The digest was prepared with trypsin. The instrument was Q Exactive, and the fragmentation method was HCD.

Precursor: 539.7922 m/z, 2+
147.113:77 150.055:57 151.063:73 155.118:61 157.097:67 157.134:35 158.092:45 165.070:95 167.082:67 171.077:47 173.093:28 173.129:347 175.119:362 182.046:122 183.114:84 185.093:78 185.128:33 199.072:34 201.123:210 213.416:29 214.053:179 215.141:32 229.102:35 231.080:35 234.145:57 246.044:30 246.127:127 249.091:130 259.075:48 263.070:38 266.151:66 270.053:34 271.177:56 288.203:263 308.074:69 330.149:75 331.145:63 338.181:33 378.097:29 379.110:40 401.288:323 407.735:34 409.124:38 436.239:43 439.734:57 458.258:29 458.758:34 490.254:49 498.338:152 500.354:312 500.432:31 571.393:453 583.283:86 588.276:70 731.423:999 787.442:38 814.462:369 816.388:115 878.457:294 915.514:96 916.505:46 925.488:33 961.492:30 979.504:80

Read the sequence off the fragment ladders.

The 2+ precursor at m/z 539.7922 corresponds to a neutral mass of 1077.570 Da.

From a start of water plus a proton (19.018), the y ions read from the C-terminal end:
y1 175.119: +156.101 = R
y2 288.203: +113.084 = L/I
y3 401.288: +113.085 = L/I
y4 500.354: +99.066 = V
y5 571.393: +71.039 = A
y6 731.423: +160.030 = C(+57.02)
y7 878.457: +147.034 = M(+15.99)
y8 979.504: +101.047 = T
What remains between the final y ion and the whole peptide (MH+)? 99.07 = V

So the match is VTM(+15.99)C(+57.02)AVLLR, and its mass works out to 1077.567 Da. The masses do not tell L from I, so that choice is not read from the ladders.

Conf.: 99%
Peaks accounted for:
y1: 175.12
y2: 288.20
y3: 401.29
y4: 500.35
y5: 571.39
y6: 731.42
y7: 878.46
y7(2+): 439.73
y8: 979.50
y8(2+): 490.25
b2: 201.12
y1-NH3: 158.09
y2-NH3: 271.18
y7-CH4SO: 814.46
y7-CH4SO(2+): 407.74
y8-CH4SO: 915.51
y8-H2O: 961.49
y8-CH4SO(2+): 458.26
b2-H2O: 183.11
b3-H2O: 330.15
a2: 173.13
internal TM(+15.99)-H2O: 231.08
internal TM(+15.99): 249.09
internal M(+15.99)C(+57.02): 308.07
internal C(+57.02)AV: 331.15
internal M(+15.99)C(+57.02)A: 379.11
internal TM(+15.99)C(+57.02): 409.12
y8-CH4SO(2+) 13C: 458.76